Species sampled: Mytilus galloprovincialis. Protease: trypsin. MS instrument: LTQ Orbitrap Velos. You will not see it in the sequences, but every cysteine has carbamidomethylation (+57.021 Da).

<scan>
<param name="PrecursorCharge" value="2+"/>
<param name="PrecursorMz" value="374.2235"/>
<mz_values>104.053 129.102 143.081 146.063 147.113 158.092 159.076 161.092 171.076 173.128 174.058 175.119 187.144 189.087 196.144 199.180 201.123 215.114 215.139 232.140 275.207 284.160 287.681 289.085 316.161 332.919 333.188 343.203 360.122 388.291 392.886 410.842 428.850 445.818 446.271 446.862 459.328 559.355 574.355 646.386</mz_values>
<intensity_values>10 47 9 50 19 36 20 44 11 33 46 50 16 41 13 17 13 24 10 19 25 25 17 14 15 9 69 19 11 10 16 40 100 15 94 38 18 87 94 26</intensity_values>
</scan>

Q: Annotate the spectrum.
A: 175.119 -> y1 +R; 232.140 -> y2 +G; 333.188 -> y3 +T; 446.271 -> y4 +L; 559.355 -> y5 +L; 646.386 -> y6 +S; 189.087 -> b2 +TS; 158.092 -> y1-NH3; 215.114 -> y2-NH3; 316.161 -> y3-NH3; 171.076 -> b2-H2O; 284.160 -> b3-H2O; 161.092 -> a2; 159.076 -> internal-TG; 173.128 -> internal-SL-CO; 187.144 -> internal-LT-CO; 201.123 -> internal-SL; 215.139 -> internal-LT

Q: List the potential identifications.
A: TSLLTGR
Conf.: 0.98